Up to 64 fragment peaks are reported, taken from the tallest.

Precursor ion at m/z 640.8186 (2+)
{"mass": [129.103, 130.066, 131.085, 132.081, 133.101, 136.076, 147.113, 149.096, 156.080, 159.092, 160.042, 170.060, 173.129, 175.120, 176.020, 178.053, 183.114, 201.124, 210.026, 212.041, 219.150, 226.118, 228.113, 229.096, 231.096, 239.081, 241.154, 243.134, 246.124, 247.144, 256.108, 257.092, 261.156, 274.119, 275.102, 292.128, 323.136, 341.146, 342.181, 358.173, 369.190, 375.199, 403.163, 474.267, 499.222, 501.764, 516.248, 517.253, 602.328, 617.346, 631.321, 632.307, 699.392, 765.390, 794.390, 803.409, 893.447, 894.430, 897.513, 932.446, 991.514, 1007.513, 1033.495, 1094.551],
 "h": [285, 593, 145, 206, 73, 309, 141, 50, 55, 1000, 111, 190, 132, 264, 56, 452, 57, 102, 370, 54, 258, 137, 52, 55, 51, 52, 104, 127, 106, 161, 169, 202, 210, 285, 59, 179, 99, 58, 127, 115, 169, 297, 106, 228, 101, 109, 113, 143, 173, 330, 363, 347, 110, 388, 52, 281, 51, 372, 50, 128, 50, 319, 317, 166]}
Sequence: WSIEYQVNNK (high)
PTMs: none; Chemical formula: C58H85N15O18; Bond coverage: 9 of 9; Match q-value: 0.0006; Protein: Adenylyl cyclase-associated protein (cap, P54654); Position in protein: 317-326; Precursor neutral mass: 1279.623 Da
Fragment matches:
y1-H2O: 129.103
Imm-Y: 136.076
y1: 147.113
Imm-W: 159.092
int. SI-CO: 173.129
int. SI-H2O: 183.114
int. SI: 201.124
int. NN: 229.096
int. IE: 243.134
a2: 246.124
b2-H2O: 256.108
y2: 261.156
b2: 274.119
int. YQ: 292.128
y3-NH3: 358.173
b3-H2O: 369.190
y3: 375.199
y4: 474.267
b4: 516.248
y5: 602.328
p-NH3 2+: 632.307
y6: 765.390
y7: 894.430
y8: 1007.513
y9: 1094.551

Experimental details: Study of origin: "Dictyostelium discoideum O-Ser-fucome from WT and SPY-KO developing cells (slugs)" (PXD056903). Species of origin: Dictyostelium discoideum. Sample details: strain: AX3; genotype: wild type; treatment: immunoprecipitation with anti-O-Ser-fucose antibody; extract: anti-FOS immunoprecipitate. Peptides were generated by digestion with trypsin. Precursors were fragmented using HCD; instrument: Q Exactive Plus.